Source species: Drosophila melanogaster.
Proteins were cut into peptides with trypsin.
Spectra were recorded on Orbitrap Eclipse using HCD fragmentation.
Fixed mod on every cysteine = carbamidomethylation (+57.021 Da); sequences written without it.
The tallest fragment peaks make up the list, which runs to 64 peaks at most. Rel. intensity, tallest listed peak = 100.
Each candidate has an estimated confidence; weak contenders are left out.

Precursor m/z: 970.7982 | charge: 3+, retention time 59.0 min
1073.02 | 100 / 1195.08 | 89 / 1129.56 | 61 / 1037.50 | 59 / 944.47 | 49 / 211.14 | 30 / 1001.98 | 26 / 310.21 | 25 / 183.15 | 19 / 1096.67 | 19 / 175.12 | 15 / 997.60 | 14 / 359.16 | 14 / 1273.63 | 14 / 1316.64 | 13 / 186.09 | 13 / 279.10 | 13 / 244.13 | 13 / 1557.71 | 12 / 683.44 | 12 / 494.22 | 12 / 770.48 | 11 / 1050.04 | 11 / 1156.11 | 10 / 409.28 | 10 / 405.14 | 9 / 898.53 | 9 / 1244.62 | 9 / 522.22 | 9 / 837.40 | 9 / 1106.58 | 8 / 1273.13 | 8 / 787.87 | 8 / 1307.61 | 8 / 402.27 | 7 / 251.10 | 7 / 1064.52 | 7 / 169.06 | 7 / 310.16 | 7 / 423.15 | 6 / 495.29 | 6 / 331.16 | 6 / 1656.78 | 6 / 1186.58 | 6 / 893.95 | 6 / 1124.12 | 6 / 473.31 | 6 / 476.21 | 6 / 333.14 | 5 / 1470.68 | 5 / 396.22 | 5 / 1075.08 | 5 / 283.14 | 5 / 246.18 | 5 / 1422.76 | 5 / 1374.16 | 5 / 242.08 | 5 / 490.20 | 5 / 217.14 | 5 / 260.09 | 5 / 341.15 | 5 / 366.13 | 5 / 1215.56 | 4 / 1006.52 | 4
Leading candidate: YDSGVMLAADTLVSYGSMARYQNIER (0.99)
Mods: none
Error: +1.4 ppm
Bonds covered: 14 of 25
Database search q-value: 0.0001
Precursor neutral mass: 2909.373 Da
Order taken from the database: S14-E25
Explained peaks:
y19^2	1073.02
y21^2	1195.08
y20^2	1129.56
y18^2	1037.50
y16^2	944.47
y17^2	1001.98
y1	175.12
DSGV internal	359.16
y23^2+i	1273.63
y24^2	1316.64
b2	279.10
SGV internal	244.13
y13-NH3	1557.71
a5	494.22
b4-H2O	405.14
y22^2	1244.62
b5	522.22
y14^2	837.40
y23^2	1273.13
y13^2	787.87
y11-NH3	1307.61
a2	251.10
y19-NH3^2	1064.52
b4	423.15
y14-NH3	1656.78
y21-NH3^2	1186.58
y15^2	893.95
y12-NH3	1470.68
y25^2	1374.16
DSG-H2O internal	242.08
DSG internal	260.09
b3	366.13